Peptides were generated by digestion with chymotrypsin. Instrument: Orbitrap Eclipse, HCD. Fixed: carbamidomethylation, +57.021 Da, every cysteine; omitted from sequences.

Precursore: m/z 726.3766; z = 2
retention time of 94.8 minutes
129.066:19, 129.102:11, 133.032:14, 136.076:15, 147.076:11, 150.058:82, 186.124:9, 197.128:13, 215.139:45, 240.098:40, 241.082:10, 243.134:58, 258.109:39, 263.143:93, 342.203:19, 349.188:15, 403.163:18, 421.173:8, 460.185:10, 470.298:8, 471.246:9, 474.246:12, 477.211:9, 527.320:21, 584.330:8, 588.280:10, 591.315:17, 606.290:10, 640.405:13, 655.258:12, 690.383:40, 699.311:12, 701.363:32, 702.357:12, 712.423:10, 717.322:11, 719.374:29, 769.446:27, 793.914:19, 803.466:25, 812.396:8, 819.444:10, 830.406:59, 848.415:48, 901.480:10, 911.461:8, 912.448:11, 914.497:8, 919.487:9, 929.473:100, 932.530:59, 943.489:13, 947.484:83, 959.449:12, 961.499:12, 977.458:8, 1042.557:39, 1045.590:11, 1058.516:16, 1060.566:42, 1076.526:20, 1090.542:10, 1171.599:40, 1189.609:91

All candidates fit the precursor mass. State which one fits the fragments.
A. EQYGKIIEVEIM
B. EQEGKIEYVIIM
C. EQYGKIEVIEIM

C. The matched b and y ions number 9 for A, 6 for B and 11 for C.

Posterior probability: 99%
Fragment matches: {"y1": 150.058, "y2": 263.143, "b2": 258.109, "b3": 421.173, "b5": 606.290, "b6": 719.374, "b7": 848.415, "b8": 947.484, "b8(2+)": 474.246, "b9": 1060.566, "b10": 1189.609, "b2-H2O": 240.098, "b2-NH3": 241.082, "b3-H2O": 403.163, "b4-H2O": 460.185, "b5-H2O": 588.280, "b6-H2O": 701.363, "b7-H2O": 830.406, "b8-H2O": 929.473, "b9-H2O": 1042.557, "b10-H2O": 1171.599, "a8": 919.487, "int. GK": 186.124, "int. IE-CO": 215.139, "int. IE": 243.134, "int. IEV": 342.203, "int. YGK": 349.188, "int. KIEV": 470.298, "int. EVIE": 471.246, "imm. Y": 136.076}